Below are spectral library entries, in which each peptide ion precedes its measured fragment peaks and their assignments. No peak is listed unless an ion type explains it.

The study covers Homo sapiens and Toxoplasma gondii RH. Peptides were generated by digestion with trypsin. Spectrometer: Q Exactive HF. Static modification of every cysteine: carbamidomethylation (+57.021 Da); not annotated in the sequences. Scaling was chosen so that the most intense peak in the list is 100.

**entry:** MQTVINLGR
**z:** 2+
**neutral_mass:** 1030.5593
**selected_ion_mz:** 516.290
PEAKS
104.053 : 2 [imm. M]
175.119 : 8 [y1]
201.123 : 2 [internal TV]
228.135 : 1 [internal IN]
260.107 : 4 [b2]
345.222 : 1 [y3]
361.155 : 2 [b3]
441.763 : 2 [y8-H2O^2]
442.250 : 3 [y8-NH3^2]
459.269 : 11 [y4]
572.353 : 27 [y5]
671.423 : 23 [y6]
772.469 : 100 [y7]
883.500 : 19 [y8-NH3]
Estimated confidence: 0.98

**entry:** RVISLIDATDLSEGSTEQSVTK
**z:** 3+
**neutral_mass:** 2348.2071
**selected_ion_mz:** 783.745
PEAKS
129.103 : 3 [y1-H2O]
201.123 : 6 [internal IS]
229.118 : 4 [internal ID]
456.290 : 4 [b4]
562.323 : 3 [y5]
569.380 : 15 [b5]
654.471 : 4 [a6]
682.464 : 26 [b6]
691.361 : 5 [y6]
775.388 : 12 [y7-NH3]
792.411 : 10 [y7]
797.495 : 42 [b7]
868.527 : 10 [b8]
879.439 : 14 [y8]
918.454 : 18 [y9-H2O]
936.463 : 61 [y9]
969.567 : 10 [b9]
1065.514 : 31 [y10]
1084.606 : 100 [b10]
1152.541 : 43 [y11]
1197.676 : 11 [b11]
Estimated confidence: 0.99

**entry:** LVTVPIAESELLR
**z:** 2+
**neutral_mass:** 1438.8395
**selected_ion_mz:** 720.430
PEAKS
173.129 : 2 [internal VT-CO]
185.165 : 1 [a2]
201.124 : 2 [internal VT]
213.160 : 2 [b2]
296.198 : 5 [b3-H2O]
314.208 : 3 [b3]
514.294 : 4 [y9^2]
617.365 : 1 [y5]
746.398 : 1 [y6]
817.449 : 8 [y7]
930.516 : 3 [y8]
1027.580 : 100 [y9]
1227.703 : 12 [y11]
Estimated confidence: 0.99

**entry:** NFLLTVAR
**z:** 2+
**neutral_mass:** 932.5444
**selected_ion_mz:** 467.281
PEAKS
120.081 : 21 [imm. F]
175.119 : 27 [y1]
234.123 : 12 [a2]
375.204 : 8 [b3]
446.273 : 100 [y4]
541.348 : 7 [y5-H2O]
559.357 : 94 [y5]
672.442 : 76 [y6]
Estimated confidence: 0.98

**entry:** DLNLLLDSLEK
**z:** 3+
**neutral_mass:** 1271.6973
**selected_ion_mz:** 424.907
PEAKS
129.102 : 10 [y1-H2O]
130.087 : 4 [y1-NH3]
147.113 : 5 [y1]
199.181 : 8 [internal LL-CO]
201.124 : 27 [a2]
215.141 : 4 [internal LE-CO]
227.175 : 5 [internal LL]
229.119 : 21 [b2]
243.132 : 8 [internal LE]
258.145 : 14 [y2-H2O]
276.156 : 15 [y2]
298.142 : 14 [internal LDS-H2O]
316.153 : 7 [internal LDS]
343.162 : 66 [b3]
456.246 : 27 [b4]
476.270 : 42 [y4]
591.298 : 100 [y5]
704.384 : 53 [y6]
Estimated confidence: 0.99